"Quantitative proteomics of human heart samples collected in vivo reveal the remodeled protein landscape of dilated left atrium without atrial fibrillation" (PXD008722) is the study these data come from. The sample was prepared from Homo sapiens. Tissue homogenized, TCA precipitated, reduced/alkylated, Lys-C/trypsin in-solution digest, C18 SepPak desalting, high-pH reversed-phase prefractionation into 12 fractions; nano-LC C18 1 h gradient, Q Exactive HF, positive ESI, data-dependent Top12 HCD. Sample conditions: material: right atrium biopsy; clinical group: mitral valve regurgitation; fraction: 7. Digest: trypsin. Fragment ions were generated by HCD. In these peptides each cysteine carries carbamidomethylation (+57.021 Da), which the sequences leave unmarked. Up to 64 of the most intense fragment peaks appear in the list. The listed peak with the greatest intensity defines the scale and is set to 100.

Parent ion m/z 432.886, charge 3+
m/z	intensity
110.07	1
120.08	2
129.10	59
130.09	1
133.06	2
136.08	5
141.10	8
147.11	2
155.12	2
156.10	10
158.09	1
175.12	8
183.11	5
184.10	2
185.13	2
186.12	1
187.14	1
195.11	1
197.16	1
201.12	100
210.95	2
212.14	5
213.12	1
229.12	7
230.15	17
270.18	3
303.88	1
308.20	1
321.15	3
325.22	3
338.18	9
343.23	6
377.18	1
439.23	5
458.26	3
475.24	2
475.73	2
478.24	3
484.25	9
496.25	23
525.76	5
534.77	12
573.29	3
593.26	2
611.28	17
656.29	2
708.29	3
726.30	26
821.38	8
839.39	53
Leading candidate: DITKLDDGTYR
Confidence: confident, 99%
Close rivals: none close
Modifications: none
Molecular formula: C55H89N15O21
Calculated monoisotopic mass: 1295.6357 Da
Bonds covered: 9 of 10
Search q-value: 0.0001
Protein's organism: Homo sapiens
Neutral mass: 1295.636 Da
Order taken from the database: D1-I2
Ion assignments: 175.12 is y1; 338.18 is y2; 439.23 is y3; 496.25 is y4; 611.28 is y5; 726.30 is y6; 839.39 is y7; 484.25 is y8²⁺; 534.77 is y9²⁺; 229.12 is b2; 458.26 is b4; 158.09 is y1-NH3; 321.15 is y2-NH3; 478.24 is y4-H2O; 593.26 is y5-H2O; 708.29 is y6-H2O; 821.38 is y7-H2O; 475.24 is y8-H2O²⁺; 475.73 is y8-NH3²⁺; 525.76 is y9-H2O²⁺; 201.12 is a2; 212.14 is internal TK-H2O; 230.15 is internal TK; 325.22 is internal ITK-H2O; 343.23 is internal ITK; 136.08 is imm(Y)